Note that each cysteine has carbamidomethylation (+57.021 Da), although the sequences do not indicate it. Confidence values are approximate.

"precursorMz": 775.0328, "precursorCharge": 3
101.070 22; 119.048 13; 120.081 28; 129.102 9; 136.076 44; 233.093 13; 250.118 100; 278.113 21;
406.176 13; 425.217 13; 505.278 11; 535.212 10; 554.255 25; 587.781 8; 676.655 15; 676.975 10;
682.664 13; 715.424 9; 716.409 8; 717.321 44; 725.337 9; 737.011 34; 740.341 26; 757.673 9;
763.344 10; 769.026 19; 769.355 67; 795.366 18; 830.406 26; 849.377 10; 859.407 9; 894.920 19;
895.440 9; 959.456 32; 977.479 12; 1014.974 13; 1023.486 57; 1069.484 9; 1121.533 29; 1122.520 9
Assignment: NYQEAKDAFLGSFLYEYSR and a sodium ion in place of a proton (+21.982 Da), position not fixed by the fragments (prob. 90%)
Protein's organism: Bos taurus
Peak annotations: 250.118 (a2) | 769.355 (parent-NH3(3+)) | 1023.486 (y17(2+)) | 136.076 (imm(Y)) | 717.321 (y5) | 737.011 (y18(3+)) | 959.456 (y16(2+)) | 1121.533 (y9) | 120.081 (imm(F)) | 830.406 (y6) | 554.255 (y4) | 101.070 (imm(Q)) | 278.113 (b2) | 769.026 (parent-H2O(3+)) | 894.920 (y15(2+)) | 795.366 (y13(2+)) | 425.217 (y3) | 1014.974 (y17-NH3(2+)) | 406.176 (b3) | 977.479 (y7) | 535.212 (b4) | 859.407 (y14(2+))

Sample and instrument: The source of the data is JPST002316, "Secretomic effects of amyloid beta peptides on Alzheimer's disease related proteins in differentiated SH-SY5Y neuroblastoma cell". Sample source (organism): Homo sapiens. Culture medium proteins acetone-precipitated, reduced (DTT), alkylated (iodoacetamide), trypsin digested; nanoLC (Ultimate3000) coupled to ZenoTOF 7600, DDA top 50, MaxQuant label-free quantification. Sample conditions: strain: SH-SY5Y; material: culture medium (secretome); differentiation: retinoic acid and BDNF; dose: 100 µg/mL; medium: DMEM with 10% FBS; method: nanoLC ZenoTOF 7600 DDA. The digest was prepared with trypsin. Precursors were fragmented using HCD.